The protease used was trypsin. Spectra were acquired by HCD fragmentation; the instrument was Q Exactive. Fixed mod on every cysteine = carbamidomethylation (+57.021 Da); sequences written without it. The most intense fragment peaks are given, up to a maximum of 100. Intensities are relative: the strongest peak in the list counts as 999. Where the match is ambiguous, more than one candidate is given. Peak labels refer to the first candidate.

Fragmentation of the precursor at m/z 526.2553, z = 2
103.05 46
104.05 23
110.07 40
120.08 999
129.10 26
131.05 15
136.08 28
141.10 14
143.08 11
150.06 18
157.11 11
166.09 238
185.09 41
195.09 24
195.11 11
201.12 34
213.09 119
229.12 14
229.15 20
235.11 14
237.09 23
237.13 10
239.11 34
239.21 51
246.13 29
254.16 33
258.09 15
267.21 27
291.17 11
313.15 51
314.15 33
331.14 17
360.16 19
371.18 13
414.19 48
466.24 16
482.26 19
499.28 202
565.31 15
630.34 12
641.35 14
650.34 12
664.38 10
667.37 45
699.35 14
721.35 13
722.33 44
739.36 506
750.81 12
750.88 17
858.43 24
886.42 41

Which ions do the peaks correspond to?
y(1) +F 166.09
y(2) +F 313.15
b(2) +RP 254.16
b(3) +C 414.19
b(6) +IPD 739.36
b(7) +F 886.42
b(2)-NH3 237.13
b(6)-H2O 721.35
b(6)-NH3 722.33
a(7) 858.43
internal-PD-CO 185.09
internal-PD 213.09
internal-PC 258.09
internal-PDF 360.16
internal-PCI 371.18
F immonium 120.08

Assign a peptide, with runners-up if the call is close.
RPCIPDFF
Estimated probability: 90%
Could also be: n/a